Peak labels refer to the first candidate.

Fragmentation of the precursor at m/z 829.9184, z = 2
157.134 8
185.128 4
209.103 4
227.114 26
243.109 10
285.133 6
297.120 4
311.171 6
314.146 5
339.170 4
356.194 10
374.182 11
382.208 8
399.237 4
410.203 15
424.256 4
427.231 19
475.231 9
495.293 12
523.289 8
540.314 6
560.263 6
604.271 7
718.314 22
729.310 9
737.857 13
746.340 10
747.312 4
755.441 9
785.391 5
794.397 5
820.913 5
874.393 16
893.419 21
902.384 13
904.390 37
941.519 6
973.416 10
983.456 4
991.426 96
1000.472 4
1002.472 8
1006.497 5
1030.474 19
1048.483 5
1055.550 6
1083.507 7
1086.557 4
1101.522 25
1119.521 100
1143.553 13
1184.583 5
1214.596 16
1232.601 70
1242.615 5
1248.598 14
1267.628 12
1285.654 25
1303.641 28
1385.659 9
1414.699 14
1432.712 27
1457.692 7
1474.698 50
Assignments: y2 +HA at 227.11; y3 +F at 374.18; y4 +T at 475.23; y5 +E at 604.27; y6 +N at 718.31; y7 +W at 904.39; y8 +S at 991.43; y9 +K at 1119.52; y9++ at 560.26; y10 +L at 1232.60; y11 +A at 1303.64; y13 +GN at 1474.70; y13++ at 737.86; y14++ +I at 794.40; b2 +AI at 185.13; b4 +GN at 356.19; b5 +A at 427.23; b6 +L at 540.31; b8 +KS at 755.44; b9 +W at 941.52; b12 +NET at 1285.65; b13 +F at 1432.71; b14++ +H at 785.39; y2-H2O at 209.10; y8-H2O at 973.42; y10-H2O at 1214.60; y13-NH3 at 1457.69; b4-NH3 at 339.17; b5-NH3 at 410.20; b6-NH3 at 523.29; b12-H2O at 1267.63; b13-H2O at 1414.70; a2 at 157.13; a5 at 399.24; precursor-H2O++ at 820.91; internal GNA at 243.11; internal FH at 285.13
Peptide: AIGNALKSWNETFHA - near certain
Mods: none | Chemical formula: C75H111N21O22 | Calculated mass: 1657.8213 Da | Intensity explained: 74% | Cleavages seen: 13 of 14 | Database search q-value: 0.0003 | Peptide ends: one end was not made by the enzyme

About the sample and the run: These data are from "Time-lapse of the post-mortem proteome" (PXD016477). organism=Mus musculus. Sample details: strain: CBB6F1; material: mandible (dentary); genotype: wild type; treatment: post-mortem at 21 °C; time: 24 h post-mortem. Enzyme: trypsin. The peptides were measured on Q Exactive.